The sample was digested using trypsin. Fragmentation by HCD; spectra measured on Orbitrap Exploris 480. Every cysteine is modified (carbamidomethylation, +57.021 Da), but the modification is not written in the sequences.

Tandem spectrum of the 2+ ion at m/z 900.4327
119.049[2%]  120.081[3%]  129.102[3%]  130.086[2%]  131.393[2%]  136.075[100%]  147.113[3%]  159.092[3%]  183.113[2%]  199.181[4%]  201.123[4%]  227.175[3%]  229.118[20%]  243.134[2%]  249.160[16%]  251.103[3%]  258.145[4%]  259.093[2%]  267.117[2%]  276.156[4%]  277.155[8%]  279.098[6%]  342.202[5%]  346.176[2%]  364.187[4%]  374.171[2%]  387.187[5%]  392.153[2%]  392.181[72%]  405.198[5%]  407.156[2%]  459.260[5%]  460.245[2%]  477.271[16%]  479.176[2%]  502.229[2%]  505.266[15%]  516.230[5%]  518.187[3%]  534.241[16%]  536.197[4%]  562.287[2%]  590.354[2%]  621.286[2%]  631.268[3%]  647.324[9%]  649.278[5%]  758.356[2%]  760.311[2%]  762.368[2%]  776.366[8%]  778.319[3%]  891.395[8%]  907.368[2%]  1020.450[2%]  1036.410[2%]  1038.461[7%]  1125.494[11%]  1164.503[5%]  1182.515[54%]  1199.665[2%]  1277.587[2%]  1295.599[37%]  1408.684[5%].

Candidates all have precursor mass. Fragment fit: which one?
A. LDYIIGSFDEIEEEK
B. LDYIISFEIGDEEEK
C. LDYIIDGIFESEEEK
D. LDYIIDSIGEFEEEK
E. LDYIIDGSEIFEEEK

The answer is A, LDYIIGSFDEIEEEK. Matches (b and y ions) = 15 for A, 11 for B, 10 for C, 10 for D and 10 for E.

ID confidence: firm, 99%
Annotation: 120.081 imm F | 129.102 y1-H2O | 130.086 y1-NH3 | 136.075 imm Y | 147.113 y1 | 199.181 internal-II-CO | 201.123 a2 | 227.175 internal-II | 229.118 b2 | 243.134 internal-EI | 249.160 internal-YI-CO | 251.103 internal-DY-CO | 258.145 y2-H2O | 259.093 internal-EE | 276.156 y2 | 277.155 internal-YI | 279.098 internal-DY | 364.187 a3 | 374.171 b3-H2O | 387.187 y3-H2O | 392.181 b3 | 405.198 y3 | 407.156 internal-GSFD | 477.271 a4 | 479.176 internal-SFDE | 505.266 b4 | 516.230 y4-H2O | 534.241 y4 | 647.324 y5 | 758.356 y6-H2O | 776.366 y6 | 891.395 y7 | 1020.450 y8-H2O | 1038.461 y8 | 1125.494 y9 | 1164.503 y10-H2O | 1182.515 y10 | 1277.587 y11-H2O | 1295.599 y11 | 1408.684 y12